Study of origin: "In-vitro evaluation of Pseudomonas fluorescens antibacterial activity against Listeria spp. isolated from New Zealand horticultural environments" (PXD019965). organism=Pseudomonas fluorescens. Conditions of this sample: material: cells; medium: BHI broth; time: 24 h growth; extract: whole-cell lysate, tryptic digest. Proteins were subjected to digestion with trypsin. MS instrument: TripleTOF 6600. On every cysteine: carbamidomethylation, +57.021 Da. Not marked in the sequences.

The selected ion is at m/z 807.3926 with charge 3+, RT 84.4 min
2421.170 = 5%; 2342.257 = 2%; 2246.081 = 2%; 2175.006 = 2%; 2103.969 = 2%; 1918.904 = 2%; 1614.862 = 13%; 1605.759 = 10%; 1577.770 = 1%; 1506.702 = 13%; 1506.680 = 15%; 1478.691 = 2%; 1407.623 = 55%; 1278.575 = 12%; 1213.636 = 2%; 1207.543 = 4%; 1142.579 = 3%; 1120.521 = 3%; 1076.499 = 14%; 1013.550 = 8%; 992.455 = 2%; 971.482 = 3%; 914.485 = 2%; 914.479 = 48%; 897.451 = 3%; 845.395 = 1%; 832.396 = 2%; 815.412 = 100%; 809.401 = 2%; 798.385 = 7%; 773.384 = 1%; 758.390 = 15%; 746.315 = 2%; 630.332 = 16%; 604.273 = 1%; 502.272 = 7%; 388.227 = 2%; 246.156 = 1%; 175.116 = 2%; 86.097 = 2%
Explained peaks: y1 175.116, y2 246.156, y4 388.227, y5 502.272, y6 630.332, y7 758.390, y8 815.412, y9 914.479, y10 1013.550, y11 1142.579, y12 1213.636, b9 1076.499, b10 1207.543, b10²⁺ 604.273, b11 1278.575, b12 1407.623, b13 1506.680, b14 1605.759, b17 1918.904, b19 2103.969, b20 2175.006, y8-NH3 798.385, y9-NH3 897.451, a13 1478.691, a14 1577.770
Best hit: SAEQFVREEMAEVVGQQNAAAR (very strong, 99%)
Modifications: none
Formula: C100H162N32O36S
Theoretical neutral mass: 2419.1550 Da
Error: +0.4 ppm
Bond coverage: 13 of 21
Order taken from the database: S1-E9